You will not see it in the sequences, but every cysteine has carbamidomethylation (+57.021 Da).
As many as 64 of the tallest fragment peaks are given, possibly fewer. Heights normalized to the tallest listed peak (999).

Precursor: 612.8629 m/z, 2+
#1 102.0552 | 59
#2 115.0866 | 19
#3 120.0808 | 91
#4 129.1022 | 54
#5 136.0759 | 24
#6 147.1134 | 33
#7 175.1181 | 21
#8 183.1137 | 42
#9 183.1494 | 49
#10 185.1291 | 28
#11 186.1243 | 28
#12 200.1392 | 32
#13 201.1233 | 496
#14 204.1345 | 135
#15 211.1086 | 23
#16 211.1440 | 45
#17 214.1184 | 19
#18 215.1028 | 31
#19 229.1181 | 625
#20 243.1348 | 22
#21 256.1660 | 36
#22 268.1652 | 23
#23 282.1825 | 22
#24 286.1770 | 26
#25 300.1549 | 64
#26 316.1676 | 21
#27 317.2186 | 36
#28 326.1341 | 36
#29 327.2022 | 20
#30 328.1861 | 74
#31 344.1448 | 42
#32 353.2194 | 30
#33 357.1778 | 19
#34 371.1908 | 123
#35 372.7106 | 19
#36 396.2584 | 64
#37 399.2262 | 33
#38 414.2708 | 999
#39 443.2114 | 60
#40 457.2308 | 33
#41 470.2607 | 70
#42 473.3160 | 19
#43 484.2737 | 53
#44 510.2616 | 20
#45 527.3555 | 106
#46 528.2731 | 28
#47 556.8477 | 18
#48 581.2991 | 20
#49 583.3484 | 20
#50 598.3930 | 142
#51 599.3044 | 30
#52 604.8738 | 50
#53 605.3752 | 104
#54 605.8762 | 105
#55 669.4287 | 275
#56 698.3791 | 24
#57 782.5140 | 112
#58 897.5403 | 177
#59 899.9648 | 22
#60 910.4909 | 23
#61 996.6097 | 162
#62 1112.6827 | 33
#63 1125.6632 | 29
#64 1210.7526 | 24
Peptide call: VEVN[Deamidated]LAAIPLGK
Confidence: 99%
Next best: none close
Modified residues: deamidation on N4; Bond coverage: 10 of 11; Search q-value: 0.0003; Protein: Cytochrome b-c1 complex subunit Rieske, mitochondrial (RIP1, P08067); Location: 94-105; Measured neutral mass: 1223.711 Da; Order not fixed by the main ion series: V1-E2
Annotated peaks: 147.1134 = y1, 204.1345 = y2, 317.2186 = y3, 414.2708 = y4, 527.3555 = y5, 598.3930 = y6, 669.4287 = y7, 782.5140 = y8, 897.5403 = y9, 996.6097 = y10, 229.1181 = b2, 328.1861 = b3, 443.2114 = b4, 698.3791 = b7, 129.1022 = y1-18, 186.1243 = y2-18, 396.2584 = y4-18, 211.1086 = b2-18, 201.1233 = a2, 183.1494 = IP-28 internal, 185.1291 = LA internal, 211.1440 = IP internal, 215.1028 = VN[Deamidated] internal, 256.1660 = LAA internal, 268.1652 = PLG internal, 282.1825 = AIP internal, 300.1549 = N[Deamidated]LA internal, 326.1341 = EVN[Deamidated]-18 internal, 344.1448 = EVN[Deamidated] internal, 353.2194 = AAIP internal, 371.1908 = N[Deamidated]LAA internal, 399.2262 = VN[Deamidated]LA internal, 457.2308 = EVN[Deamidated]L internal, 102.0552 = imm E

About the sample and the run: The material is from Saccharomyces cerevisiae. Recorded for this sample: material: mitochondria. Proteins were proteolysed with trypsin. These spectra were measured on Orbitrap Exploris 480.